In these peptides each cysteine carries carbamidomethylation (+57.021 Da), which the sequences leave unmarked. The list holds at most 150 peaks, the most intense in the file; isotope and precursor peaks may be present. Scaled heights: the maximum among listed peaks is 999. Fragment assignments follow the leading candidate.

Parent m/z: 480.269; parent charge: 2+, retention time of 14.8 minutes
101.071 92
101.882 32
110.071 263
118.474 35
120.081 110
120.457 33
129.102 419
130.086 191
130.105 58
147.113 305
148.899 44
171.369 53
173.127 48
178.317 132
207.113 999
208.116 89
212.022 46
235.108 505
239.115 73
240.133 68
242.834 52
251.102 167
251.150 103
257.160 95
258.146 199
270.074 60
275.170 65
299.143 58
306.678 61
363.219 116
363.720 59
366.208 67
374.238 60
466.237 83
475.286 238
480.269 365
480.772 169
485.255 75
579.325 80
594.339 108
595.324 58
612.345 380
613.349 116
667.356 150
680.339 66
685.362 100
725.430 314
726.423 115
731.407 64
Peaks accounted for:
  207.11 a2
  235.11 b2
  129.10 y1-H2O
  612.35 y5
  480.27 prec++
  725.43 y6
  147.11 y1
  110.07 imm. H
  475.29 y4
  258.15 y2-NH3
  130.09 y1-NH3
  480.77 prec++ iso1
  667.36 b6-H2O
  363.22 y6++
  613.35 y5 iso1
  120.08 imm. F
  594.34 y5-H2O
  251.15 internal LH
  685.36 b6
  257.16 y2-H2O
  101.07 imm. Q
  208.12 a2 iso1
  485.26 b4
  239.12 internal HT
  275.17 y2
  306.68 y5++
  374.24 y3
  363.72 y6++ iso1
  130.11 y1-H2O iso1
  595.32 y5-NH3
Peptide matches:
#1 SFLHTVQK: almost certain

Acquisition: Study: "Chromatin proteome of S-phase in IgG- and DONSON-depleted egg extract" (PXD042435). In terms of species, the sample is from Xenopus laevis. Experimental condition: material: egg extract replicating chromatin; fraction: band 06. Peptides were generated by digestion with trypsin. The instrument in this experiment was Orbitrap Fusion Lumos.